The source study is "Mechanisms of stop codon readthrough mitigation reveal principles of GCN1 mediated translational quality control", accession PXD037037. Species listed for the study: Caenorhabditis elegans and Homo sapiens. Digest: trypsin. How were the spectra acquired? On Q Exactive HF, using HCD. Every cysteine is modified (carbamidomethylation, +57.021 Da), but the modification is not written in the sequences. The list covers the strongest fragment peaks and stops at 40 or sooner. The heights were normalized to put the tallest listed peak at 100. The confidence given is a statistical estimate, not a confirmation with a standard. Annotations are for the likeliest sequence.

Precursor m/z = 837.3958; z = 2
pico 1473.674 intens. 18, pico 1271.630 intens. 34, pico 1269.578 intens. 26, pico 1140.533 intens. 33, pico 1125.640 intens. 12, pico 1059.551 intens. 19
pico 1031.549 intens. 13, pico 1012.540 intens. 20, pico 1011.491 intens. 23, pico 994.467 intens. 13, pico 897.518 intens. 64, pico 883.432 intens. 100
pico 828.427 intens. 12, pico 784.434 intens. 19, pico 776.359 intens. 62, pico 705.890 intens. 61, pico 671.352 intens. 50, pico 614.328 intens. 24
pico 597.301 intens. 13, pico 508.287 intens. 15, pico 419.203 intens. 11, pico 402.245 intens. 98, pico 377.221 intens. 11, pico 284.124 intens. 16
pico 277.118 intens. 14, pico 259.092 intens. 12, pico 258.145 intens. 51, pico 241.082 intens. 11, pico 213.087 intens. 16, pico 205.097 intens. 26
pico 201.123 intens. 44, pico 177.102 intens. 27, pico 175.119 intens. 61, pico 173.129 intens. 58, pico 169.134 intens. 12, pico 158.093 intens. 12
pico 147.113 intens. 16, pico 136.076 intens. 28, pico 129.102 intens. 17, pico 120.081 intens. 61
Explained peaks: y1 +R 175.119; y4 +GYL 508.287; y5 +Y 671.352; y7 +PD 883.432; y8 +Q 1011.491; y9 +E 1140.533; y10 +E 1269.578; y12 +GF 1473.674; b2 +SL 201.123; b3 +G 258.145; y1-NH3 158.093; y8-NH3 994.467; a2 173.129; int. GF-CO 177.102; int. GF 205.097; int. PD 213.087; int. EE-H2O 241.082; int. EE 259.092; int. FE 277.118; immonium F 120.081; immonium Y 136.076
Peptide: SLGFEEQPDYGYLR
How sure: very high
Chemical formula: C76H108N18O25 | Calculated mass: 1672.7733 Da | Share of listed intensity explained: 57% | Bonds covered: 9 of 13 | Organism: Caenorhabditis elegans | Measured neutral mass: 1672.777 Da | Order not shown by the fragments: S1-L2, P8-D9, G11-L13